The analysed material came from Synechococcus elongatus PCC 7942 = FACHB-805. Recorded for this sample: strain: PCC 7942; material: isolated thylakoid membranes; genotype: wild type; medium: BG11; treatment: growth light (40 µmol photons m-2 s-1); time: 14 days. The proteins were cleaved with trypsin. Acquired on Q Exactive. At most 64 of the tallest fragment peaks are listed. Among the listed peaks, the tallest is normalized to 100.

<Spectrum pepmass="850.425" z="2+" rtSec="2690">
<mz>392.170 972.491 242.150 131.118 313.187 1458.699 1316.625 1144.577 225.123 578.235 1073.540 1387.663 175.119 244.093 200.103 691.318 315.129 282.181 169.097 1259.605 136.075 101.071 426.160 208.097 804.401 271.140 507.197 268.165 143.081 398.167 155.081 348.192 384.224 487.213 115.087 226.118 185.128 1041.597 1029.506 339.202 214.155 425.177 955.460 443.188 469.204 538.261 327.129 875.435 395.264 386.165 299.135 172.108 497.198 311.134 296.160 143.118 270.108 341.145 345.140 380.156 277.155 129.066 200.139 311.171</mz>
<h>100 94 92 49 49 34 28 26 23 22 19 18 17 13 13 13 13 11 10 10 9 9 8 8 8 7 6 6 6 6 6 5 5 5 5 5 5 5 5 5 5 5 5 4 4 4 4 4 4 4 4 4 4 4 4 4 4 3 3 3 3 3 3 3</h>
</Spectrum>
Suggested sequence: LQAAGDATPALIADGC[Carbamidomethyl]R
Est. probability: 99%
Not ruled out: n/a
Modified residues: carbamidomethylation on C16
Backbone bonds with an ion: 14 of 16
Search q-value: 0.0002
Measured neutral mass: 1698.835 Da
Fragment ions: 101.071: immonium Q, 115.087: int. AA-CO, 129.066: int. AG, 143.081: int. AA, 169.097: int. PA, 172.108: int. QA-CO, 175.119: y1, 185.128: int. AL, 200.103: int. QA, 214.155: a2, 225.123: b2-NH3, 242.150: b2, 244.093: int. AGD, 271.140: int. QAA, 282.181: int. PAL, 296.160: b3-NH3, 313.187: b3, 315.129: int. AAGD, 345.140: int. GDAT, 384.224: b4, 392.170: y3, 395.264: int. PALI, 507.197: y4, 538.261: b6-H2O, 578.235: y5, 691.318: y6, 804.401: y7, 875.435: y8, 955.460: y9-NH3, 972.491: y9, 1073.540: y10, 1144.577: y11, 1259.605: y12, 1316.625: y13, 1387.663: y14, 1458.699: y15